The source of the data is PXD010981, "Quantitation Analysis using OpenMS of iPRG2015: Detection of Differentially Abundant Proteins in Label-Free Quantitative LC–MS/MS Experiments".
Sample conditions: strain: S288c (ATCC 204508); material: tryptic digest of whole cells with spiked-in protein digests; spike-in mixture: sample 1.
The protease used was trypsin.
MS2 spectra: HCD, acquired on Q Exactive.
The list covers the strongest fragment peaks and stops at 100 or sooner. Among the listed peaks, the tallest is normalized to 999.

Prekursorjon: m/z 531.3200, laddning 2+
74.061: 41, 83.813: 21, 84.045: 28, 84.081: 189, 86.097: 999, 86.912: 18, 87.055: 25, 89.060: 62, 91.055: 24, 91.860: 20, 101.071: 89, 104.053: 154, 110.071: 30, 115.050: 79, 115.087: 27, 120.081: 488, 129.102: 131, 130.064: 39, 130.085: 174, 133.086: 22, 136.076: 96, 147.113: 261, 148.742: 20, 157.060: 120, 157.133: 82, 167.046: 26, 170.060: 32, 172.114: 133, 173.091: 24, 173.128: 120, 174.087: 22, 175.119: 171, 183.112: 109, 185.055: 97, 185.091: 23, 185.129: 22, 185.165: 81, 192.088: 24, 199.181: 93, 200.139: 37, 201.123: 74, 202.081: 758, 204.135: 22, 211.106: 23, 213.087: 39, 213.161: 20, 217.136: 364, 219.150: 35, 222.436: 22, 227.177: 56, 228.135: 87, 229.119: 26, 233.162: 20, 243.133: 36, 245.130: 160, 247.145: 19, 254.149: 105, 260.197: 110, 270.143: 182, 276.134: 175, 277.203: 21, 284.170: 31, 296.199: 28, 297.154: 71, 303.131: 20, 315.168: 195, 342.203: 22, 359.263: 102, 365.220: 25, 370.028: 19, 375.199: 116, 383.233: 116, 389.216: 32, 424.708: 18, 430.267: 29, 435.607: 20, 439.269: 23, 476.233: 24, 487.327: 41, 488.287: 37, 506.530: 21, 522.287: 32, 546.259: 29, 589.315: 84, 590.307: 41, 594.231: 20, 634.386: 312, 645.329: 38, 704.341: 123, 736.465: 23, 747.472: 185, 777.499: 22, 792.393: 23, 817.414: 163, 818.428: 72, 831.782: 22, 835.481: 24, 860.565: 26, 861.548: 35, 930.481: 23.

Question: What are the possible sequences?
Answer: SNLLFQVLK
Certainty: 99%

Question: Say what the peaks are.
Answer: 84.045 imm. Q-NH3, 84.081 imm. K-NH3, 86.097 imm. L/I, 87.055 imm. N, 101.071 imm. Q, 120.081 imm. F, 129.102 y1-H2O, 130.085 y1-NH3, 147.113 y1, 174.087 a2, 185.055 b2-NH3, 185.165 internal-VL-CO, 199.181 internal-LL-CO, 200.139 internal-NL-CO, 202.081 b2, 213.161 internal-VL, 227.177 internal-LL, 228.135 internal-NL, 260.197 y2, 276.134 internal-FQ, 297.154 b3-H2O, 315.168 b3, 359.263 y3, 375.199 internal-FQV, 389.216 internal-LFQ, 487.327 y4, 488.287 internal-NLLF, 634.386 y5, 747.472 y6, 860.565 y7

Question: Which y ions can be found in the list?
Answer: y1, y2, y3, y4, y5, y6 and y7.

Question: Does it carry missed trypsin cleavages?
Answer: None.

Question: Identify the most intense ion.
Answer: Identity of m/z 86.097: imm. L/I - the immonium ion of leucine or isoleucine.

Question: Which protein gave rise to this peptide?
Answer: Nicotinamide mononucleotide adenylyltransferase (POF1, P25576), residues 11 to 19.